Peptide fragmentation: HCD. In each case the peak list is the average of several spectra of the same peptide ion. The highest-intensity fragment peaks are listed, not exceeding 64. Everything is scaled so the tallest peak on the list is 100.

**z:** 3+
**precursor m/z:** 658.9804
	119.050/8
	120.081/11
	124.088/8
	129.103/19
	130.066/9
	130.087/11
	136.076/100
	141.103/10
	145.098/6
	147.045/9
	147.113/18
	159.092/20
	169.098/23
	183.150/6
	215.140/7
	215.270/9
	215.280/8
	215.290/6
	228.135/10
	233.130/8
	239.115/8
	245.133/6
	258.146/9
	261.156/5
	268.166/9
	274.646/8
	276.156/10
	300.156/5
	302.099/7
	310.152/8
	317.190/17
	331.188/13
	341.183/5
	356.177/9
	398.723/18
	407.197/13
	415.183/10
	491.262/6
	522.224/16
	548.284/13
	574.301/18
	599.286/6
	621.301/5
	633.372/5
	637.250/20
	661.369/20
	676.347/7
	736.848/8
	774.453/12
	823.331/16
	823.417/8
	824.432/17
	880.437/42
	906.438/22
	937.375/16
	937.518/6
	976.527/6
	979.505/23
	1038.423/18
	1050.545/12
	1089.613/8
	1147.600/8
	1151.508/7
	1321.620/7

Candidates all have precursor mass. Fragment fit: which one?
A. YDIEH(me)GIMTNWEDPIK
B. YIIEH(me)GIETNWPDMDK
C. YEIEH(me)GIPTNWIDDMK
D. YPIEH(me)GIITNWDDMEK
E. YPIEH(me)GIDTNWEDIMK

The answer is D. The number of matched b and y ions is 2 for A, 2 for B, 3 for C, 15 for D and 7 for E.

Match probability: 99%
Fragment ions: 129.103 y1-H2O; 130.087 y1-NH3; 136.076 Y immonium; 147.113 y1; 159.092 W immonium; 215.140 internal IT; 233.130 a2; 258.146 y2-H2O; 276.156 y2; 356.177 b6++; 407.197 y3; 491.262 internal PIEH(me); 522.224 y4; 548.284 internal PIEH(me)G; 637.250 y5; 661.369 internal PIEH(me)GI; 736.848 y12++; 823.331 y6; 824.432 b7; 906.438 y15++; 937.375 y7; 937.518 b8; 1038.423 y8; 1151.508 y9; 1321.620 y11